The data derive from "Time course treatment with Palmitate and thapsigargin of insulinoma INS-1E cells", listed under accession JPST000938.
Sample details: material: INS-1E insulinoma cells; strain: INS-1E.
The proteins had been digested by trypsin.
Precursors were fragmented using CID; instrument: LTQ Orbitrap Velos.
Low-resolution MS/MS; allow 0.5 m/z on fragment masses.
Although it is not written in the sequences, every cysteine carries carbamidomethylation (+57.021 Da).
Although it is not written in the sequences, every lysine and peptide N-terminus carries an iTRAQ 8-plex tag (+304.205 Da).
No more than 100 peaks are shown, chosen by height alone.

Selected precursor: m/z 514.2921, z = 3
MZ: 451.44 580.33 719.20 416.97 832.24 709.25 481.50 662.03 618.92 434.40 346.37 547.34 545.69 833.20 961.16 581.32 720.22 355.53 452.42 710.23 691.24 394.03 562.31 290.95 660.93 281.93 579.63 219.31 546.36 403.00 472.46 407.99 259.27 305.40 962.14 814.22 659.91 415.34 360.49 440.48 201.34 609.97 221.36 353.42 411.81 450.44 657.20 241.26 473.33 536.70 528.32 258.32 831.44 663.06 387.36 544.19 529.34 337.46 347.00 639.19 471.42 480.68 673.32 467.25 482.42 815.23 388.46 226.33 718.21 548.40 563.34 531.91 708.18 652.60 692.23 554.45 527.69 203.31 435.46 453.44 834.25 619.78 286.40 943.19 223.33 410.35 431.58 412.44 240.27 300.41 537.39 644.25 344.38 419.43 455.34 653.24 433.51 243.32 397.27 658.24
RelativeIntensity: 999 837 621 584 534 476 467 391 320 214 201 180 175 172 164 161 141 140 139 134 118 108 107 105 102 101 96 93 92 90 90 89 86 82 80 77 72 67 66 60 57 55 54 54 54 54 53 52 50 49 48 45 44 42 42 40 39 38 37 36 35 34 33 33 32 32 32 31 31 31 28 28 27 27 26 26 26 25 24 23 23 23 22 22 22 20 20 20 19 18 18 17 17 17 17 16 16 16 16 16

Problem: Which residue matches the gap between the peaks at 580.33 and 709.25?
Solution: Difference 128.92, in line with glutamate (E) (residue mass 129.04).

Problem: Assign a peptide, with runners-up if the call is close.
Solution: EIDGLEEK [confident]

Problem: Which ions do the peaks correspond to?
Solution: 416.97 is b5^2, 451.44 is y1, 452.42 is y1 iso1, 481.50 is b6^2, 547.34 is b2, 548.40 is b2 iso1, 562.31 is y2-H2O, 563.34 is y2-H2O iso1, 580.33 is y2, 581.32 is y2 iso1, 662.03 is b3, 663.06 is b3 iso1, 709.25 is y3, 710.23 is y3 iso1, 719.20 is b4, 720.22 is b4 iso1, 832.24 is b5, 833.20 is b5 iso1

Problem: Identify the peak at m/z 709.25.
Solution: The peak at m/z 709.25 is the ion y3, which here means the last 3 residues (EEK), charge 1+.

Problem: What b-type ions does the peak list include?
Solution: b2, b3, b4, b5 and b6.

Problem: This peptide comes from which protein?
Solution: Coiled-coil domain-containing protein 167 (Ccdc167, A0ABK0M027, Rattus norvegicus), residues 14 to 21.